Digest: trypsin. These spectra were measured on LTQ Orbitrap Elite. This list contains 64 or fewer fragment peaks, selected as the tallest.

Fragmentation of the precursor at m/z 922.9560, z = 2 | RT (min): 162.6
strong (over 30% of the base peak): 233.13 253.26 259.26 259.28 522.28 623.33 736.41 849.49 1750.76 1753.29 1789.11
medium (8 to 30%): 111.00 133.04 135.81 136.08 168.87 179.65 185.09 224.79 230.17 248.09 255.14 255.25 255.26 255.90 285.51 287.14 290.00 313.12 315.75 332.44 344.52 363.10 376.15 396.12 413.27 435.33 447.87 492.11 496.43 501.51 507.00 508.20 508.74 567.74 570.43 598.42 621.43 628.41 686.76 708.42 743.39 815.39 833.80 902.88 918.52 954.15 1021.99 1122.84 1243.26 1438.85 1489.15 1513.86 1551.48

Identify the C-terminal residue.
The residue is asparagine (N).

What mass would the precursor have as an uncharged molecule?
1843.897 Da. Working: subtract the proton mass 1.00728 from the m/z, then multiply by 2.

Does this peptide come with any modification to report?
Yes, a TMT 6/10/11-plex tag on the N-terminus and carbamidomethylation on C6.

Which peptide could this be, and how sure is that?
(tmt)-EYTLIC(cam)IQSPYDN
P(correct): 90%
Also possible: n/a

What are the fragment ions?
- b4, 736.41
- b3, 623.33
- b5, 849.49
- b2, 522.28
- tag ion, 230.17
- a4, 708.42
- immonium Y, 136.08
- y4, 508.20
- y2, 248.09
- immonium C(cam), 133.04

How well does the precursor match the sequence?
Compared with the calculated m/z (922.9505), the error amounts to +5.9 ppm.

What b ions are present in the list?
b2, b3, b4 and b5.

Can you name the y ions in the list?
y2 and y4.

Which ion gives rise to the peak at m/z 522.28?
m/z 522.28 is labelled b2, which refers to the first 2 residues (EY), charge 1+.